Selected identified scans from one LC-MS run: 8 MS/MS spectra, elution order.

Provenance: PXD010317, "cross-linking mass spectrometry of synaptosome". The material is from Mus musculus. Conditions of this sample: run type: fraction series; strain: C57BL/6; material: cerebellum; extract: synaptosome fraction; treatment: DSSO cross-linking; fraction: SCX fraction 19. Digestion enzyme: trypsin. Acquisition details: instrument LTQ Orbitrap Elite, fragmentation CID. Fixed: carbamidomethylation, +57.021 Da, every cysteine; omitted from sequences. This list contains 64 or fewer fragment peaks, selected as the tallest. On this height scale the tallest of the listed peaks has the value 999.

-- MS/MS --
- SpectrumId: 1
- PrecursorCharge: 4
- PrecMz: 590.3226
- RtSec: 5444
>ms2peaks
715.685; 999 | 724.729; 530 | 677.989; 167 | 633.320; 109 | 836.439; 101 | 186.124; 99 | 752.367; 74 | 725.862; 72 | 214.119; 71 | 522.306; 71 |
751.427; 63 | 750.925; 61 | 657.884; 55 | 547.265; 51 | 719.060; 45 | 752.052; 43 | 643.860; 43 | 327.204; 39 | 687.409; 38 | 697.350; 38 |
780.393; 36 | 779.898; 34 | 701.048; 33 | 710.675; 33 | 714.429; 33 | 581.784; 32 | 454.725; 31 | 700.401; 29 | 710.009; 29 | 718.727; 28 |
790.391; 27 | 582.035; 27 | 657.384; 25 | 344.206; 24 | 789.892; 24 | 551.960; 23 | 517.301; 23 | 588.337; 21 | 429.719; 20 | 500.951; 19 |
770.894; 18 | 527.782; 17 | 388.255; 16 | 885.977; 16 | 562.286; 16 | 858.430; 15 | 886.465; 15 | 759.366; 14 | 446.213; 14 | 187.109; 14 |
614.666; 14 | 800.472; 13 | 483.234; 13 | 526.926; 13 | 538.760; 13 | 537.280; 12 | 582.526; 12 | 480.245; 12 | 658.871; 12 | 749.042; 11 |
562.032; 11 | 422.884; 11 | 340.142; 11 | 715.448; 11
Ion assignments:
m/z 187.109: b2
m/z 344.206: y6++
m/z 388.255: y3
m/z 429.719: b8++
m/z 480.245: b9++
m/z 500.951: y13+++
m/z 517.301: y4
m/z 527.782: b10-H2O++
m/z 588.337: y5
m/z 614.666: b17+++
m/z 643.860: y11++
m/z 687.409: y6
m/z 700.401: y12++
m/z 701.048: y18+++
m/z 724.729: y19+++
m/z 750.925: y13++
m/z 751.427: y13++ 13C
m/z 759.366: b7
m/z 770.894: b14-H2O++
m/z 779.898: b14++
m/z 780.393: b14++ 13C
m/z 836.439: b15++
m/z 858.430: b8
m/z 885.977: b16++
Peptide: SVASREEVTINRESLVAEIQK
Probability correct: 99%
Share of listed intensity explained: 33%

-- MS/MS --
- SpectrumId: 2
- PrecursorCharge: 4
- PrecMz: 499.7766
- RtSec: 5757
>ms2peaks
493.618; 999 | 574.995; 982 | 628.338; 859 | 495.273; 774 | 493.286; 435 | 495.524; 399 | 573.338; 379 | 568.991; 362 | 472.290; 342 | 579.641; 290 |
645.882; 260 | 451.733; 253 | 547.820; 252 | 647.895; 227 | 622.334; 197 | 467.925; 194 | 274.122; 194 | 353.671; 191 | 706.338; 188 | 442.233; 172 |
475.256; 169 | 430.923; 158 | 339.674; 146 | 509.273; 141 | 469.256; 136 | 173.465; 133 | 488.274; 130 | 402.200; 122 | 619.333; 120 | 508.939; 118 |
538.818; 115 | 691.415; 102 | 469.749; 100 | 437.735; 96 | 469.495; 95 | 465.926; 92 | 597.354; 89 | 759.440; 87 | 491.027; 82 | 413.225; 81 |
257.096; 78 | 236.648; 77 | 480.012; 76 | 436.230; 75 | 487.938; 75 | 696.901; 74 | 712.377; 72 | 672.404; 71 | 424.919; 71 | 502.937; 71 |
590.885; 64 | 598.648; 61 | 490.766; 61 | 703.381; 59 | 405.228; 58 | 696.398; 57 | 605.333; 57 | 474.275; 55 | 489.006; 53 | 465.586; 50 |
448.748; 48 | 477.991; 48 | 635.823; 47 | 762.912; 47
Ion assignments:
m/z 236.648: y4++
m/z 274.122: b2
m/z 353.671: b5++
m/z 402.200: b6++
m/z 413.225: b10+++
m/z 430.923: y12+++
m/z 442.233: b11+++
m/z 448.748: y8++
m/z 451.733: b7++
m/z 472.290: y4
m/z 475.256: b12+++
m/z 495.273: precursor-H2O++++
m/z 495.524: precursor-NH3++++
m/z 508.939: b13+++
m/z 509.273: b13+++ 13C
m/z 538.818: y10-H2O++
m/z 547.820: y10++
m/z 573.338: y5
m/z 574.995: y15+++
m/z 597.354: y11++
m/z 619.333: b10++
m/z 628.338: y16+++
m/z 645.882: y12++
m/z 672.404: y6
m/z 703.381: b12-H2O++
m/z 706.338: b5
m/z 712.377: b12++
m/z 759.440: y7
m/z 762.912: b13++
Peptide: LCERFPVVVHSVTPSLR
Probability correct: 99%
Share of listed intensity explained: 58%

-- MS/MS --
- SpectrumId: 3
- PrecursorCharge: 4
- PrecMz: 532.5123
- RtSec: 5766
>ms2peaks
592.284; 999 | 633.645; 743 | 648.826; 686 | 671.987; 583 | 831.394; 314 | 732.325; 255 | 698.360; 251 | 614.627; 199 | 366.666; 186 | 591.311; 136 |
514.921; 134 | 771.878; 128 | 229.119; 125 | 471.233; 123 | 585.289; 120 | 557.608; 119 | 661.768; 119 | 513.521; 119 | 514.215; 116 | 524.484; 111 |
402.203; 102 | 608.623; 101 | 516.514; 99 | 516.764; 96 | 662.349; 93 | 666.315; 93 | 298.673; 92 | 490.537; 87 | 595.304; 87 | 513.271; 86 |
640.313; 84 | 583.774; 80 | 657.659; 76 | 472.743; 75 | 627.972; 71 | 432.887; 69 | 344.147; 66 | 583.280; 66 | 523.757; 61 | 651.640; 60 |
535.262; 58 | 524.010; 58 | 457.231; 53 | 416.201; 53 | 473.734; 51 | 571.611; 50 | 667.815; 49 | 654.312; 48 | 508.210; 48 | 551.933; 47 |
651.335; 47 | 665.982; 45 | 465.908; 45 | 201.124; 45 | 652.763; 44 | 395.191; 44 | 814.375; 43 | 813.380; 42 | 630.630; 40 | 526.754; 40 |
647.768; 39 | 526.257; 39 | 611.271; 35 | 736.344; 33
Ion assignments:
m/z 201.124: a2
m/z 229.119: b2
m/z 298.673: y4++
m/z 344.147: b3
m/z 395.191: y9+++
m/z 432.887: y10+++
m/z 457.231: b4
m/z 465.908: y11+++
m/z 471.233: y7++
m/z 514.921: y12+++
m/z 516.514: precursor-CH4SO++++
m/z 516.764: precursor-CH4SO++++ 13C
m/z 526.257: y8-H2O++
m/z 526.754: y8-NH3++
m/z 535.262: y8++
m/z 557.608: y13+++
m/z 583.280: y9-H2O++
m/z 583.774: y9-NH3++
m/z 585.289: b5
m/z 592.284: y9++
m/z 595.304: y14+++
m/z 633.645: y15+++
m/z 640.313: y10-NH3++
m/z 648.826: y10++
m/z 651.640: b16+++
m/z 671.987: y16+++
m/z 698.360: y11++
m/z 732.325: b6
m/z 771.878: y12++
m/z 813.380: b7-H2O
m/z 814.375: b7-NH3
m/z 831.394: b7
Peptide: IDDLQM[Oxidation]VLNQTEDHRQR
Probability correct: 99%
Share of listed intensity explained: 70%

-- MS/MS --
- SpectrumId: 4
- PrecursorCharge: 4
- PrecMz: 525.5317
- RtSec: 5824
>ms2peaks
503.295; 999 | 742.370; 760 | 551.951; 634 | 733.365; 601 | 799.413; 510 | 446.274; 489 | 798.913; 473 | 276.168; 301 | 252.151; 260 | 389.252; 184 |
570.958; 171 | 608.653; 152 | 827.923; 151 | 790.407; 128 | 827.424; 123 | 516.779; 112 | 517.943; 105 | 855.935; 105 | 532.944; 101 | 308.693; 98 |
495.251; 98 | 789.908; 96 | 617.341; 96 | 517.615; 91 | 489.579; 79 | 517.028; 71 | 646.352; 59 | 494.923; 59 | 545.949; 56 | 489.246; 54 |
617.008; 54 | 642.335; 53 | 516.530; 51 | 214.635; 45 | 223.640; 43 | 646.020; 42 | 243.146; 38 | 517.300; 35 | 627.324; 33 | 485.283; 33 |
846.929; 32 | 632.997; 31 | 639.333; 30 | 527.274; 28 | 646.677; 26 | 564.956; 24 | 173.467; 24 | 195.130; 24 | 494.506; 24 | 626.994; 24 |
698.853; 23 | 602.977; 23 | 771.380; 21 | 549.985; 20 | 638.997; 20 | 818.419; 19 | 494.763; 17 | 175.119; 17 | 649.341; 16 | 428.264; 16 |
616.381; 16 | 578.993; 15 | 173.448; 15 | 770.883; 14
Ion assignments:
m/z 175.119: y1
m/z 195.130: y3++
m/z 214.635: y4-H2O++
m/z 223.640: y4++
m/z 243.146: y5-H2O++
m/z 252.151: y5++
m/z 276.168: y2
m/z 308.693: y6++
m/z 389.252: y3
m/z 428.264: y4-H2O
m/z 446.274: y4
m/z 485.283: y5-H2O
m/z 495.251: b15+++
m/z 503.295: y5
m/z 532.944: b16+++
m/z 551.951: b17+++
m/z 570.958: b18+++
m/z 608.653: b19+++
m/z 616.381: y6
m/z 638.997: y19+++
m/z 639.333: y19+++ 13C
m/z 642.335: b20+++
m/z 698.853: b14++
m/z 733.365: b15-H2O++
m/z 742.370: b15++
m/z 789.908: b16-H2O++
m/z 790.407: b16-NH3++
m/z 798.913: b16++
m/z 799.413: b16++ 13C
m/z 818.419: b17-H2O++
m/z 827.424: b17++
m/z 827.923: b17++ 13C
m/z 846.929: b18-H2O++
m/z 855.935: b18++
Peptide: LADFGALHRAEASGSLGGLTR
Probability correct: 90%
Share of listed intensity explained: 84%

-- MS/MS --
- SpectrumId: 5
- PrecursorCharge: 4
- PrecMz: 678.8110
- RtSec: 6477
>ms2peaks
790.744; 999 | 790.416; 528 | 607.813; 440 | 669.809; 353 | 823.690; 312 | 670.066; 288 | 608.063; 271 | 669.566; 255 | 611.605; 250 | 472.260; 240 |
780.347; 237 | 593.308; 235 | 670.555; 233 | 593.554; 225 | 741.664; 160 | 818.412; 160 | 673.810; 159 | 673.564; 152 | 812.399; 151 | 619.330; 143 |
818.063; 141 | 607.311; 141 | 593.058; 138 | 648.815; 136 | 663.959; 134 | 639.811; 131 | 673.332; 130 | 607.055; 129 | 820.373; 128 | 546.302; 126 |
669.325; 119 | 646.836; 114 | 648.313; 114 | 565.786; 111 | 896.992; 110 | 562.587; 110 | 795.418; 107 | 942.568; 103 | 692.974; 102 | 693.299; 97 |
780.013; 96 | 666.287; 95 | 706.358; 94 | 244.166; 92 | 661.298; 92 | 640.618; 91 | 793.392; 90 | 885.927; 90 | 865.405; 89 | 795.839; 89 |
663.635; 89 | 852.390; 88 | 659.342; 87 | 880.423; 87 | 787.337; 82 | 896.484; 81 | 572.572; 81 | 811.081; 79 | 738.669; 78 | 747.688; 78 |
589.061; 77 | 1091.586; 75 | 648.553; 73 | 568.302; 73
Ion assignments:
m/z 244.166: y2
m/z 472.260: y4
m/z 611.605: b17+++
m/z 619.330: y5
m/z 639.811: y12-H2O++
m/z 640.618: b18+++
m/z 648.815: y12++
m/z 706.358: y6
m/z 780.013: b22+++
m/z 780.347: b22+++ 13C
m/z 787.337: b15-NH3++
m/z 793.392: y7
m/z 795.839: b15++
m/z 823.690: b23+++
m/z 852.390: b16++
m/z 880.423: y8
Peptide: TDRGSHSDLWSSSSSLESSSFPMPK
Probability correct: 90%
Share of listed intensity explained: 22%

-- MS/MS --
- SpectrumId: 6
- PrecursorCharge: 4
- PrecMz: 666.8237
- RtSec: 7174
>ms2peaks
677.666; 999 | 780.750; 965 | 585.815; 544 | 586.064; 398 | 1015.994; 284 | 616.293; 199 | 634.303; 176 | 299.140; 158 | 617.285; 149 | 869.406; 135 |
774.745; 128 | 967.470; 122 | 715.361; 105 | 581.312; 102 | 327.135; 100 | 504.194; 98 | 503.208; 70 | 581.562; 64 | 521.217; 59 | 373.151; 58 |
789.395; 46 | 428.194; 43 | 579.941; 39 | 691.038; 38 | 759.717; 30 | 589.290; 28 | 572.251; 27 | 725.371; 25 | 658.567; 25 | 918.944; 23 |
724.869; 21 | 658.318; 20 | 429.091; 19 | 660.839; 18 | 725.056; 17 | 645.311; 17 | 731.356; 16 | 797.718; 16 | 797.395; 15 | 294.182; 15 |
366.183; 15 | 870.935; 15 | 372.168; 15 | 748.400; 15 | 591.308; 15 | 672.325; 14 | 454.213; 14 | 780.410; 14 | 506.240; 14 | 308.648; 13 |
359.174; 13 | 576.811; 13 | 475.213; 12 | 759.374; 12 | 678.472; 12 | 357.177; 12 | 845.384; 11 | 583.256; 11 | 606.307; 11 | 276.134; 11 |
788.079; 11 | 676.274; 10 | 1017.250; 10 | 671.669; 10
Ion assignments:
m/z 276.134: b2
m/z 294.182: int PPV
m/z 359.174: int NMI
m/z 372.168: b3-H2O
m/z 373.151: b3-NH3
m/z 454.213: int PPVC
m/z 503.208: b4-H2O
m/z 504.194: b4-NH3
m/z 521.217: b4
m/z 579.941: y13+++
m/z 583.256: int PPVCE
m/z 606.307: a5
m/z 616.293: b5-H2O
m/z 634.303: b5
m/z 645.311: y15+++
m/z 660.839: y10++
m/z 677.666: y16+++
m/z 715.361: y17+++
m/z 724.869: y11++
m/z 725.371: y11++ 13C
m/z 731.356: b6
m/z 789.395: y12++
m/z 869.406: y13++
m/z 918.944: y14++
m/z 967.470: y15++
m/z 1015.994: y16++
Peptide: QFNMIPPVCEQAEYHLFQREK
Probability correct: 90%
Share of listed intensity explained: 45%

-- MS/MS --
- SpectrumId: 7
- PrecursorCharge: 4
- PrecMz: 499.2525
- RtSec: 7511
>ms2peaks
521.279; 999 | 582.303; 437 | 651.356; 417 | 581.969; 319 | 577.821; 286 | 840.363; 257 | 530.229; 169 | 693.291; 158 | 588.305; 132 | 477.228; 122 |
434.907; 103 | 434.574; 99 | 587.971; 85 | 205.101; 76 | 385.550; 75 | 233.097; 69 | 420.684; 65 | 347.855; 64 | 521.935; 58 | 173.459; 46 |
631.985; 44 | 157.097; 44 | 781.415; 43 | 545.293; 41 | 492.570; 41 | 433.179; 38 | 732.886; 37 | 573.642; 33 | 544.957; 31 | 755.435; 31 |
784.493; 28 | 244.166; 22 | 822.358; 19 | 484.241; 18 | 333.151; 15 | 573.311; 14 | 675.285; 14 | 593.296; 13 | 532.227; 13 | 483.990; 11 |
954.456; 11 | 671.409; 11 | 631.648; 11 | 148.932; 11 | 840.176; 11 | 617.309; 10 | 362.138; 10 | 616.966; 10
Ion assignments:
m/z 205.101: a2
m/z 233.097: b2
m/z 347.855: y8+++
m/z 362.138: b3
m/z 385.550: y9+++
m/z 433.179: b4
m/z 434.574: y10+++
m/z 434.907: y10+++ 13C
m/z 521.279: y8++
m/z 530.229: b5
m/z 544.957: y13+++
m/z 545.293: y13+++ 13C
m/z 577.821: y9++
m/z 587.971: y14+++
m/z 588.305: y14+++ 13C
m/z 631.648: y15+++
m/z 651.356: y10++
m/z 675.285: b6-H2O
m/z 693.291: b6
m/z 732.886: y11++
m/z 781.415: y12++
m/z 822.358: b7-H2O
m/z 840.363: b7
Peptide: TMEAPYFLPEHIFRDK
Probability correct: 99%
Share of listed intensity explained: 69%

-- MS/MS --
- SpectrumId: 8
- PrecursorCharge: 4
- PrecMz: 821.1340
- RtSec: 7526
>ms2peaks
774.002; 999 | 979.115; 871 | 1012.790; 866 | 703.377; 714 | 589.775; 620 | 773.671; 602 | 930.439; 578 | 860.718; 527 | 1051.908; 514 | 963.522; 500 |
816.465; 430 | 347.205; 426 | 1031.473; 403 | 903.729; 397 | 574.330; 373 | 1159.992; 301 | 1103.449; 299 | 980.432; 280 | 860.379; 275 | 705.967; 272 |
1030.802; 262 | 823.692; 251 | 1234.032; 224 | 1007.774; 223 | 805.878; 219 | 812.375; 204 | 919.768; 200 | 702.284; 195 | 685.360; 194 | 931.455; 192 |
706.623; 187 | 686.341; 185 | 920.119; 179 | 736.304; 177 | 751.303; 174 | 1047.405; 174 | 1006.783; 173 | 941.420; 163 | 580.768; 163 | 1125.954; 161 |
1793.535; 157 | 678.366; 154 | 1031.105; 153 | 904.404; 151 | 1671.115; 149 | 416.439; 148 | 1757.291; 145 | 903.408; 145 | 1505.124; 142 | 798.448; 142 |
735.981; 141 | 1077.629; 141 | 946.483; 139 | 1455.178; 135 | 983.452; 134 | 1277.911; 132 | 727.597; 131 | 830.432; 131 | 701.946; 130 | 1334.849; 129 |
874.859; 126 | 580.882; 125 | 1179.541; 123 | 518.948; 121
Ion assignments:
m/z 347.205: y3
m/z 574.330: y5
m/z 685.360: y6-H2O
m/z 686.341: y6-NH3
m/z 703.377: y6
m/z 735.981: b19+++
m/z 773.671: b20+++
m/z 774.002: b20+++ 13C
m/z 798.448: y7-H2O
m/z 816.465: y7
m/z 860.379: b22+++
m/z 860.718: b22+++ 13C
m/z 874.859: b15++
m/z 903.408: b23+++
m/z 941.420: b24+++
m/z 946.483: y8-NH3
m/z 963.522: y8
m/z 979.115: b25+++
m/z 1012.790: b26+++
m/z 1103.449: b19++
m/z 1159.992: b20++
Peptide: HEENVEQSCEPGHQSPSCILFIENLTAR
Probability correct: 90%
Share of listed intensity explained: 48%